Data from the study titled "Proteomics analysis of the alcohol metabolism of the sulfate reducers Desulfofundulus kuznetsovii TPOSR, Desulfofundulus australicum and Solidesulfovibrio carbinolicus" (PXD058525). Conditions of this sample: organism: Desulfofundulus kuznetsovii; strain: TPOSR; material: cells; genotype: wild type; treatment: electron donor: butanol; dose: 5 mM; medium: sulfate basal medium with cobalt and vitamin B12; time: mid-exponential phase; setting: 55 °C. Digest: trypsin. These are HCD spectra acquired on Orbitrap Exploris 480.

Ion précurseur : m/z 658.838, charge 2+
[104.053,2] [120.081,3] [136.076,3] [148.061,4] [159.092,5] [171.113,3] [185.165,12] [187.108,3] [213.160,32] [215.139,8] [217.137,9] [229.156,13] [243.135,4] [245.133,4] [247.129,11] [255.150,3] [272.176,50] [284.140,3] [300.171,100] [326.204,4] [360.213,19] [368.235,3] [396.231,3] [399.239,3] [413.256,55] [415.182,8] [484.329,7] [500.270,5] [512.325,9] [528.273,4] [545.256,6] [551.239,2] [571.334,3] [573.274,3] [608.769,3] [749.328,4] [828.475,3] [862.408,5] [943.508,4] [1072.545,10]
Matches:
1. MLEDGSIWLPR (0.99)
Monoisotopic mass: 1315.6595 Da
Matched intensity: 36%
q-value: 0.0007
Neutral mass: 1315.661 Da
Assigned peaks:
[104.053,2](immonium M) [120.081,3](unknown) [136.076,3](unknown) [148.061,4](unknown) [159.092,5](immonium W) [171.113,3](unknown) [185.165,12](unknown) [187.108,3](unknown) [213.160,32](unknown) [215.139,8](unknown) [217.137,9](a2) [229.156,13](unknown) [243.135,4](unknown) [245.133,4](b2) [247.129,11](unknown) [255.150,3](unknown) [272.176,50](y2) [284.140,3](unknown) [300.171,100](unknown) [326.204,4](unknown) [360.213,19](unknown) [368.235,3](y3-NH3) [396.231,3](unknown) [399.239,3](unknown) [413.256,55](IWL internal) [415.182,8](LEDG internal) [484.329,7](unknown) [500.270,5](unknown) [512.325,9](unknown) [528.273,4](unknown) [545.256,6](unknown) [551.239,2](unknown) [571.334,3](y4) [573.274,3](unknown) [608.769,3](unknown) [749.328,4](unknown) [828.475,3](y7) [862.408,5](unknown) [943.508,4](y8) [1072.545,10](y9)